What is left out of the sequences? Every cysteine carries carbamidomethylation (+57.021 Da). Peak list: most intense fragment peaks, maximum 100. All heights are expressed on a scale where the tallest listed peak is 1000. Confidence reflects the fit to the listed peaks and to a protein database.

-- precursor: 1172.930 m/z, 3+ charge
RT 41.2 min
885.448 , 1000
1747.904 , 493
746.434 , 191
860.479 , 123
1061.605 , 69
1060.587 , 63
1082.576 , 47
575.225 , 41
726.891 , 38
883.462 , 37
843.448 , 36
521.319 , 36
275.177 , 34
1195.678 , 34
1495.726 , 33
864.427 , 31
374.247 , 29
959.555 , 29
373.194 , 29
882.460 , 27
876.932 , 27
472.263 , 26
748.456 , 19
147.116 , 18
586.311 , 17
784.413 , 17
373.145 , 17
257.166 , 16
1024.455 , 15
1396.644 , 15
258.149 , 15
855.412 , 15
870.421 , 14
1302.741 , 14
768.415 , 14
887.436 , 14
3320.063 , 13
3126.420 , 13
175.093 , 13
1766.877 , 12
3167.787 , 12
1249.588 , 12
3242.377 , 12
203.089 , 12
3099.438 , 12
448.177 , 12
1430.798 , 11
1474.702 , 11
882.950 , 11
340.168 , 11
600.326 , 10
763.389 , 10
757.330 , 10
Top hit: [Gln->pyro-Glu]-QEMLKCIELDERLKAMDQEITVNPQFVQK [60%]
Neutral mass: 3515.768 Da
Peaks accounted for: 258.149 [y2-NH3]; 746.434 [y6]; 843.448 [y7-NH3]; 860.479 [y7]; 876.932 [b14-NH3++]; 885.448 [b14++]; 1060.587 [y9]

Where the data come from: The origin of the sample is Homo sapiens. Frag. method: HCD.